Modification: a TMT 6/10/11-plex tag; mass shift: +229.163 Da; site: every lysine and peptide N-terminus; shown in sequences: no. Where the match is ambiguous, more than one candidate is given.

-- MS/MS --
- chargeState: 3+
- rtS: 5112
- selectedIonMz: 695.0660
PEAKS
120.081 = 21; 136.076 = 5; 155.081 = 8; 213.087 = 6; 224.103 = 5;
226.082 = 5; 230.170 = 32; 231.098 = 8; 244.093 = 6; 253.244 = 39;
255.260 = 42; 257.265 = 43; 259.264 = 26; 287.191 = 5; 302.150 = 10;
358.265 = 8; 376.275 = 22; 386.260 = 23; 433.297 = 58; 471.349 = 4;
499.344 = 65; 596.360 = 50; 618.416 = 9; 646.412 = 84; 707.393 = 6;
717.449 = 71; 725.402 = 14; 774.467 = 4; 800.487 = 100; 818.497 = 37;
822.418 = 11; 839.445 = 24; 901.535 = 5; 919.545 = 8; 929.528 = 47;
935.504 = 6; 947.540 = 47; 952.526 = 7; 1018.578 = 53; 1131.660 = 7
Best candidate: GVLFATEALLNEYGK
Probability correct: 0.99
Not ruled out: n/a
Formula: C91[13C]8H157N19[15N]2O27
Calculated monoisotopic mass: 2082.1767 Da
Bonds covered: 14 of 14
Observed mass: 2082.176 Da
Order not shown by the fragments: none
Annotated peaks: b6-H2O 800.49, b4 646.41, b5 717.45, b3 499.34, y2 433.30, b8 1018.58, y3 596.36, b7 947.54, b7-H2O 929.53, b6 818.50, whole tag 230.17, y5 839.45, b2 386.26, y1 376.28, imm F 120.08, y4 725.40, y5-NH3 822.42, a4 618.42, TE internal 231.10, a2 358.27, a7 919.55, b9 1131.66, y6 952.53, TE-H2O internal 213.09, y6-NH3 935.50, NE internal 244.09, y4-H2O 707.39, NE-H2O internal 226.08, b1 287.19, imm Y 136.08, a3 471.35

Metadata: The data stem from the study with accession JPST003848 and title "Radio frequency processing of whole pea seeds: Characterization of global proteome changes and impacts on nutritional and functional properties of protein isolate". The sample analysed here came from Lathyrus oleraceus subsp. oleraceus. Conditions of this sample: material: seed protein isolate. The sample was digested using trypsin. MS instrument: Q Exactive.